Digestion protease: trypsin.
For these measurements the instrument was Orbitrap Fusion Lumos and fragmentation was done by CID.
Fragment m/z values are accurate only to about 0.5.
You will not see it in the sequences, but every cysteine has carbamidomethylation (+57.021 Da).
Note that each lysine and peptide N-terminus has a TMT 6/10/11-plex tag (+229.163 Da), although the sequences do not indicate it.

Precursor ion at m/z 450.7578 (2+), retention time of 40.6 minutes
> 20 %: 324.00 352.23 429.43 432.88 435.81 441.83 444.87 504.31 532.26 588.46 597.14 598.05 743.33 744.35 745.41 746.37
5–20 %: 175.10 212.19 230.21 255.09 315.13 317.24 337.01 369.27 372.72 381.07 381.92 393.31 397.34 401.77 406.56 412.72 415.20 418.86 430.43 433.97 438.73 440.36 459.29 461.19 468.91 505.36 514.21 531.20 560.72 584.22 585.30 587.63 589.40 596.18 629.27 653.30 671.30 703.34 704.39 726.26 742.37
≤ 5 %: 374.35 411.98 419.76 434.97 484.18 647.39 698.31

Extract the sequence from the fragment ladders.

Precursor m/z 450.7578, charge 2+, neutral mass 899.501 Da.

y ladder, read from the C-terminal end, beginning with water plus a proton (19.018):
y1 175.10: +156.08 = R
y3 369.27: +194.17 = perhaps G + H, or P + P (order unknown)
y4 440.36: +71.09 = A
y6 584.22: +143.86 = perhaps G + S (order unknown)
Going from the last y ion to the whole peptide (MH+): 316.29 = S with the terminal +229.16

Beginning at a proton (1.007), read the b ions from the N-terminus:
b1 317.24: +316.23 = S with the terminal +229.16
b2 374.35: +57.11 = G
b3 461.19: +86.84 = S
b4 532.26: +71.07 = A
b5 629.27: +97.01 = P
b6 726.26: +96.99 = P
From the final b ion to the whole peptide (MH+ minus water): 156.24 = R

SGSAPPR is the matched peptide, and its calculated mass is 899.503 Da.

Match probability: 0.95
Peaks accounted for: y1 at 175.10, y2-NH3 or y5-H2O^2 at 255.09, b1 at 317.24, y3 at 369.27, b2 at 374.35, y4 at 440.36, prec-H2O^2 at 441.83, b3 at 461.19, b4-H2O at 514.21, b4 at 532.26, y6 at 584.22, y6+i at 585.30, b5 at 629.27, a6 at 698.31, b6 at 726.26